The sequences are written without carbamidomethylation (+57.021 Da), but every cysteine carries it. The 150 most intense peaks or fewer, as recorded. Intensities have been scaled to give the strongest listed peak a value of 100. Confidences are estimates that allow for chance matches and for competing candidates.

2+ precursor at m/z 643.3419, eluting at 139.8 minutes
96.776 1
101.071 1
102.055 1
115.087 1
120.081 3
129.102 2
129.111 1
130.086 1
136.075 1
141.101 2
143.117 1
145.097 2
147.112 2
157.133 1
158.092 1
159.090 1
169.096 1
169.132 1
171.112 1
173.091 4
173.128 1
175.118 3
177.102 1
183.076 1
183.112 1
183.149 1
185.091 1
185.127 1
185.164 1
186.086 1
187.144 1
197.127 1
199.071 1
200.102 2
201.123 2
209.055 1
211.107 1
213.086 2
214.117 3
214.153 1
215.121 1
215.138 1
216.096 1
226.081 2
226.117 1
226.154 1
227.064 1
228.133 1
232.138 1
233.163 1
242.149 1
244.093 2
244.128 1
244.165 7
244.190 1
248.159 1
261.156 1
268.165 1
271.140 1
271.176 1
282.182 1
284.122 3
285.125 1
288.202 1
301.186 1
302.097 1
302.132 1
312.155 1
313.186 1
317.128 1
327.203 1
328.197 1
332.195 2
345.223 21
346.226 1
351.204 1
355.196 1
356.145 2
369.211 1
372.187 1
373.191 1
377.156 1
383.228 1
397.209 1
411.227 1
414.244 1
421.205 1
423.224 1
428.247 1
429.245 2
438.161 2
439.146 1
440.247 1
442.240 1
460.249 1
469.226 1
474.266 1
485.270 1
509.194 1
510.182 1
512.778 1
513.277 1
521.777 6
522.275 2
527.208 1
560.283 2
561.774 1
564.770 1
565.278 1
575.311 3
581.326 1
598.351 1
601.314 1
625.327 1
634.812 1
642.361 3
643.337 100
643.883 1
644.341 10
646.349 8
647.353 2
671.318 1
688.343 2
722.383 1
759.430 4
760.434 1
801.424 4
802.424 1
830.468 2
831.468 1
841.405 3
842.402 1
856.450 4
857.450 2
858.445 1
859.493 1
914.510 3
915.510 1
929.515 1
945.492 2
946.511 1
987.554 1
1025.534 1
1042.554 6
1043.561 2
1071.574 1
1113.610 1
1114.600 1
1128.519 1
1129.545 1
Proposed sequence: TAAQLLQMGQPK, good
Monoisotopic mass: 1284.6860 Da
Share of listed intensity explained: 14%
Bonds covered: 9 of 11
Neutral mass: 1284.669 Da
Interpreted peaks: 101.071: imm(Q); 129.102: y1-H2O; 130.086: y1-NH3; 145.097: a2; 147.112: y1; 173.091: b2; 226.117: b3-H2O; 226.154: y2-H2O; 244.128: b3; 244.165: y2; 271.140: int(AAQ); 313.186: int(AQL); 317.128: int(QMG); 355.196: y3-NH3; 372.187: b4; 373.191: int(LQM); 429.245: y4; 485.270: b5; 560.283: y5; 581.326: b6-NH3; 598.351: b6; 671.318: y6-NH3; 688.343: y6; 801.424: y7; 802.424: y7 M+1; 914.510: y8; 915.510: y8 M+1; 1025.534: y9-NH3; 1113.610: y10

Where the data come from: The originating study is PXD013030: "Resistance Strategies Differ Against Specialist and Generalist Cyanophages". Recorded for this sample: organism: Synechococcus; treatment: cyanophage infection. Enzyme: trypsin. Precursors were fragmented using HCD; instrument: Q Exactive.